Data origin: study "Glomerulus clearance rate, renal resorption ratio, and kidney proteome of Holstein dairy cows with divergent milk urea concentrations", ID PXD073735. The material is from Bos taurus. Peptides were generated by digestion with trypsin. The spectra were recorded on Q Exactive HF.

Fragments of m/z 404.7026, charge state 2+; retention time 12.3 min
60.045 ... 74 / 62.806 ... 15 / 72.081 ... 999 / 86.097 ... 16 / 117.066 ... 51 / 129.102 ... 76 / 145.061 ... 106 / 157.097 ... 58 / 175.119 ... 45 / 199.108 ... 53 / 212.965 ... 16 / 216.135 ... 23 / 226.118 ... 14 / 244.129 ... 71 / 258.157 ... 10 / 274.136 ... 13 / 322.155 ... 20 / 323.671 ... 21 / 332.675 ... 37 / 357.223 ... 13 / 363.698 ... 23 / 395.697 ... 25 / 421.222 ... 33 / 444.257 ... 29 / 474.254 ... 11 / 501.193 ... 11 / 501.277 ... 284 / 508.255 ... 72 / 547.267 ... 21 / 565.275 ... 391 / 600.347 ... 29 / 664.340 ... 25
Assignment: SGVGSVM[+15.9949]R (99%)
Theoretical neutral mass: 807.3909 Da
Matched intensity: 95%
Cleavages seen: 6 of 7
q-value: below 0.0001
From protein: Low-density lipoprotein receptor-related protein 2 (LRP2, F1N6H1)
Position in protein: 952-959
Species: Bos taurus
Precursor neutral mass: 807.391 Da
Annotation: a1 = 60.045 | V immonium = 72.081 | a2 = 117.066 | int. GV-CO = 129.102 | b2 = 145.061 | int. GV = 157.097 | y1 = 175.119 | a3 = 216.135 | b3-H2O = 226.118 | b3 = 244.129 | y2-CH4SO = 258.157 | y5-H2O^2 = 274.136 | y2 = 322.155 | y6-H2O^2 = 323.671 | y6^2 = 332.675 | y3-CH4SO = 357.223 | prec-H2O^2 = 395.697 | y3 = 421.222 | y4-CH4SO = 444.257 | y5-CH4SO = 501.277 | y4 = 508.255 | y5-H2O = 547.267 | y5 = 565.275 | y6-CH4SO = 600.347 | y6 = 664.340